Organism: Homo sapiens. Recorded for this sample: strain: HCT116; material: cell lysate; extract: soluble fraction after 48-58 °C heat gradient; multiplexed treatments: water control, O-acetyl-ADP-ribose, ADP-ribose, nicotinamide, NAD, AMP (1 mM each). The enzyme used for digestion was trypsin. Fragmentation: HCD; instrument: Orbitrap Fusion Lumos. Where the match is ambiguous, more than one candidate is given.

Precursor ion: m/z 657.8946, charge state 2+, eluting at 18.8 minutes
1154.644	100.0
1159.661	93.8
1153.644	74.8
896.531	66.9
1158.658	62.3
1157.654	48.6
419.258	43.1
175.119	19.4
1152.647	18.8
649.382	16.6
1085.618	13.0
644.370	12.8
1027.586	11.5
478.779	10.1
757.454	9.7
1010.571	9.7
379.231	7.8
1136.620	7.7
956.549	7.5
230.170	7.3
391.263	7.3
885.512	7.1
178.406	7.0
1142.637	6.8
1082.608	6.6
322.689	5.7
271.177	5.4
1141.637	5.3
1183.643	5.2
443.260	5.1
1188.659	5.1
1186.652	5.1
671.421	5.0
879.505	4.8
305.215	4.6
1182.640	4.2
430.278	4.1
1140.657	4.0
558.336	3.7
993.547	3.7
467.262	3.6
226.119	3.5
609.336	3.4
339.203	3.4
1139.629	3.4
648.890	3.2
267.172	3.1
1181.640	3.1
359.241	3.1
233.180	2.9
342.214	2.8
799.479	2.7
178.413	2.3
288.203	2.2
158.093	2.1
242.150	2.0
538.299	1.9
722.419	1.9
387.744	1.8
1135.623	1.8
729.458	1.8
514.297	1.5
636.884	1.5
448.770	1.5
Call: [TMTpro]-NPQLQAAIR
Estimated probability: 99%
Elemental formula: C51[13C]7H100N16[15N]2O16; Calculated monoisotopic mass: 1313.7740 Da; Error: +0.5 ppm; Bond coverage: 8 of 8; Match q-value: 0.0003; From protein: 2-(3-amino-3-carboxypropyl)histidine synthase subunit 1 (DPH1, Q9BZG8); Residues: 39-47; Protein's organism: Homo sapiens; Measured neutral mass: 1313.775 Da; Residues the ladder does not order: none
Fragment ions: 158.093 [y(1)-NH3]; 175.119 [y(1)]; 271.177 [y(2)-NH3]; 288.203 [y(2)]; 305.215 [cleaved tag]; 339.203 [int(PQL)]; 342.214 [y(3)-NH3]; 359.241 [y(3)]; 391.263 [a(1)]; 419.258 [b(1)]; 430.278 [y(4)]; 448.770 [y(8)^2]; 467.262 [int(PQLQ)]; 538.299 [int(PQLQA)]; 558.336 [y(5)]; 609.336 [int(PQLQAA)]; 644.370 [b(3)]; 648.890 [prec-H2O^2]; 649.382 [prec-NH3^2]; 671.421 [y(6)]; 729.458 [a(4)]; 757.454 [b(4)]; 799.479 [y(7)]; 879.505 [y(8)-NH3]; 885.512 [b(5)]; 896.531 [y(8)]; 956.549 [b(6)]; 1027.586 [b(7)]